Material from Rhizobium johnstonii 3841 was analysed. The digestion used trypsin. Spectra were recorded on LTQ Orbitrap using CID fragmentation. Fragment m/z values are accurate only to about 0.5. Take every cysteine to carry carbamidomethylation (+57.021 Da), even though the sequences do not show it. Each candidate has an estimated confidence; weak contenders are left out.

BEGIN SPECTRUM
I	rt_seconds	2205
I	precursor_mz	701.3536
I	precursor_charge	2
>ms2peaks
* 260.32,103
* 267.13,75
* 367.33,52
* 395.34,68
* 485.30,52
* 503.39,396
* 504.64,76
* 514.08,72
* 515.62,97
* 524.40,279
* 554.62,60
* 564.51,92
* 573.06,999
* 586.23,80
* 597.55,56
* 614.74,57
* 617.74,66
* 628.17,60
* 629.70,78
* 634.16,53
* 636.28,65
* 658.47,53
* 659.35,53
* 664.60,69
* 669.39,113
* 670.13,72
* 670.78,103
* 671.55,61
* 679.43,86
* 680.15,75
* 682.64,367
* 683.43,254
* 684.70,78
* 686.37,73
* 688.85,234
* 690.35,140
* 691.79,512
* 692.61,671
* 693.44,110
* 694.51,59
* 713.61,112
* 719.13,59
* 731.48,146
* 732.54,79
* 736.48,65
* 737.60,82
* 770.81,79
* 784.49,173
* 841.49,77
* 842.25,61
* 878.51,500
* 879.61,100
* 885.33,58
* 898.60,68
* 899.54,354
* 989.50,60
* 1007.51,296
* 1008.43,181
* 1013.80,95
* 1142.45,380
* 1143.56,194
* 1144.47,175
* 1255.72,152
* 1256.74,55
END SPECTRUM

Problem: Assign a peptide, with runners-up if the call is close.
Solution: SGIHEFIDNEIK - 99%

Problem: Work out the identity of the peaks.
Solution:
y2: 260.32
y4: 503.39
y6: 731.48
y7: 878.51
y8: 1007.51
y9²⁺: 573.06
b4: 395.34
b5: 524.40
b7: 784.49
b8: 899.54
b10: 1142.45
b11: 1255.72
y4-H2O: 485.30
y8-H2O: 989.50
a4: 367.33
p-H2O²⁺: 692.61
y6 iso1: 732.54
y7 iso1: 879.61
y8 iso1: 1008.43
b10 iso1: 1143.56
b11 iso1: 1256.74

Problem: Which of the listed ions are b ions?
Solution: b4, b5, b7, b8, b10 and b11.

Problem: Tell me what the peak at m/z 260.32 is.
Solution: The signal at m/z 260.32 is annotated y2: the last 2 residues (IK), charge 1+.

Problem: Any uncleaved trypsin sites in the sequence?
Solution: The peptide contains none.